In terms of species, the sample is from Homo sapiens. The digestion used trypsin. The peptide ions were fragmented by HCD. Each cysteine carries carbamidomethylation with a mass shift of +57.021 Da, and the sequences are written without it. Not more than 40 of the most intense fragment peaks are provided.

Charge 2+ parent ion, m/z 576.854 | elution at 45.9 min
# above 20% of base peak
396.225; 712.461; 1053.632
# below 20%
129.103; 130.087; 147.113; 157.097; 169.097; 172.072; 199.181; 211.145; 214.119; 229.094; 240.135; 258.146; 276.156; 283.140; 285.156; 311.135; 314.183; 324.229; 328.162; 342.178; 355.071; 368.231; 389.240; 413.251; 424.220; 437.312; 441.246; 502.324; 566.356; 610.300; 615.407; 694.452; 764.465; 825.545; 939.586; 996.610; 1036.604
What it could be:
  VGGNLPLILQ(+0.98)K [99%]
Modifications: deamidation on Q10
Elemental formula: C53H93N13O15
Theoretical neutral mass: 1151.6914 Da
Share of listed intensity explained: 81%
Residues whose order the peaks leave open: none
Explained peaks: y1 (147.11), y2 (276.16), y3 (389.24), y4 (502.32), y5 (615.41), y6 (712.46), y7 (825.55), y8 (939.59), y9 (996.61), y10 (1053.63), b2 (157.10), b3 (214.12), b4 (328.16), b5 (441.25), b8 (764.47), y1-NH3 (130.09), y2-H2O (258.15), y10-NH3 (1036.60), b4-NH3 (311.14), b5-NH3 (424.22), a2 (129.10), a5 (413.25), int. GN (172.07), int. LP (211.15), int. GGN (229.09), int. GNL (285.16), int. LPL (324.23), int. GGNL (342.18), int. LPLI (437.31), int. PLILQ(+0.98) (566.36)